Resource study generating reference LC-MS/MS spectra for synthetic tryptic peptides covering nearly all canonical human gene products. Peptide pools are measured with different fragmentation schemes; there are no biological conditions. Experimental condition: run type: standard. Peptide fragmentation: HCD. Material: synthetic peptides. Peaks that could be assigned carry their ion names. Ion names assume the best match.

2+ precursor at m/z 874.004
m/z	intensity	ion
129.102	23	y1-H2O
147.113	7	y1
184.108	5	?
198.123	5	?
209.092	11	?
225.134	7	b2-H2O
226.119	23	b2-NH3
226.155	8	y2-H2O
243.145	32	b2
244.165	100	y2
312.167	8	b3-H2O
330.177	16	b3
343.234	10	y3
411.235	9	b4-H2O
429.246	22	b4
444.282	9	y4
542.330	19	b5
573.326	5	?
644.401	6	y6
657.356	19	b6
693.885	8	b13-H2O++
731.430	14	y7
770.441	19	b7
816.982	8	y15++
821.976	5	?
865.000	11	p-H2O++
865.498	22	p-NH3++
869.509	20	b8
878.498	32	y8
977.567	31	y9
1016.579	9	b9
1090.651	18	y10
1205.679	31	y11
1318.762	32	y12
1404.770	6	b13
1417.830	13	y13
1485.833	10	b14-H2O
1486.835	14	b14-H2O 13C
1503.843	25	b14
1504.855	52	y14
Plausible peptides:
1) NKSVLDIVFSSITVPK (almost certain)
Modified residues: none
Calculated monoisotopic mass: 1745.9927 Da
Order taken from the database: S11-I12